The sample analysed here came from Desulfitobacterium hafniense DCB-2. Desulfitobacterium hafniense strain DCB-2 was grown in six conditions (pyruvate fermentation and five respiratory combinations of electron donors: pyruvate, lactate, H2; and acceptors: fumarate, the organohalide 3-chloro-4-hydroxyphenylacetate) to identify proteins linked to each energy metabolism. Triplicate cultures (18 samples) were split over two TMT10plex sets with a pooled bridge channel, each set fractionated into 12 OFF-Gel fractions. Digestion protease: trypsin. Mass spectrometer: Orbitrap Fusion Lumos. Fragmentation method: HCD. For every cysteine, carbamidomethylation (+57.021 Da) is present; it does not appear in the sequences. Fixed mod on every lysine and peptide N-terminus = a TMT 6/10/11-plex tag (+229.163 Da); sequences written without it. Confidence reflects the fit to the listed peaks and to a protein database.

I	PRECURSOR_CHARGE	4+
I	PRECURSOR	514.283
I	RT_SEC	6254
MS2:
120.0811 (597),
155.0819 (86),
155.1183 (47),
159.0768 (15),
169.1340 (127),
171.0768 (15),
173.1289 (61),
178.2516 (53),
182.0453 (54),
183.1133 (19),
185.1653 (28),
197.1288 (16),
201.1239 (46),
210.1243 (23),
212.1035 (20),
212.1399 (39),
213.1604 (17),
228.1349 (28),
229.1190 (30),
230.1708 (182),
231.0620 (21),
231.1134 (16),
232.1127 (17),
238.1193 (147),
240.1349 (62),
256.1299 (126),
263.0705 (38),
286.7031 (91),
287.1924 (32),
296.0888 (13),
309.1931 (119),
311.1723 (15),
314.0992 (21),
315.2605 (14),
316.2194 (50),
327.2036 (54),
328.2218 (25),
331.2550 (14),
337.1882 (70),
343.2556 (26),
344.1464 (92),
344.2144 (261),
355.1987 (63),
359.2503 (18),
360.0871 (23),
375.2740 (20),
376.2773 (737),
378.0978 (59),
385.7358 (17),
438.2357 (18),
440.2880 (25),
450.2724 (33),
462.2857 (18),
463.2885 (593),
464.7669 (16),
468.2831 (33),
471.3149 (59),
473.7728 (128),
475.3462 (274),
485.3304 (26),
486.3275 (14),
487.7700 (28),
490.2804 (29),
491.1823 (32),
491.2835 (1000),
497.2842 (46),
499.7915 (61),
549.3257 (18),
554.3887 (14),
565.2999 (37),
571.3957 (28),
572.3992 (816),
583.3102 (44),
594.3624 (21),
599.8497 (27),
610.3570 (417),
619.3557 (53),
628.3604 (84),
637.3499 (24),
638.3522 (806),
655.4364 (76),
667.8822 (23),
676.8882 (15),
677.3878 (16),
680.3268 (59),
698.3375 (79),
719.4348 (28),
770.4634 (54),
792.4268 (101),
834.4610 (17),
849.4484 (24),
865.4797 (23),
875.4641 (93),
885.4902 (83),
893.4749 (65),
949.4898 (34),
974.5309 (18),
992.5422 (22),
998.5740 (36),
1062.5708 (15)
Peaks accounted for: 491.28: b3; 572.40: y3; 638.35: b4; 376.28: y1; 120.08: imm F; 463.29: a3; 610.36: a4; 475.35: y2; 344.21: b2; 230.17: tag ion; 238.12: internal PGT-H2O; 169.13: internal PV-CO; 256.13: internal PGT; 792.43: b6; 875.46: b7-H2O; 344.15: internal LDD; 286.70: y3++; 155.08: internal PG; 885.49: y6-CH4SO; 655.44: y4-CH4SO; 893.47: b7; 355.20: internal PGTV; 173.13: internal TV-CO; 378.10: internal DDM[Oxidation]; 770.46: y5-CH4SO; 316.22: a2; 201.12: internal TV; 583.31: internal PGTVLD; 263.07: internal DM[Oxidation]; 998.57: y7-CH4SO; 949.49: y6; 468.28: internal PGTVL; 491.18: internal LDDM[Oxidation]; 287.19: b1; 229.12: internal LD; 719.43: y4; 185.17: internal VL-CO; 865.48: a7; 992.54: b8; 231.06: internal DD; 183.11: internal TV-H2O; 359.25: y1-NH3; 974.53: b8-H2O; 834.46: y5; 213.16: internal VL; 197.13: internal PV; 1062.57: y7; 159.08: internal GT; 554.39: y3-H2O
Putative peptide: GGFFPGTVLDDM[Oxidation]PVK (very high)
Modified residues: oxidation on M12
Theoretical neutral mass: 2053.0960 Da
Backbone bonds with an ion: 13 of 14
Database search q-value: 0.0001
Protein match: Penicillin-binding protein 1A (Dhaf_0235, B8G0N4)
Location: 410-424
Organism: Desulfitobacterium hafniense
Neutral mass: 2053.103 Da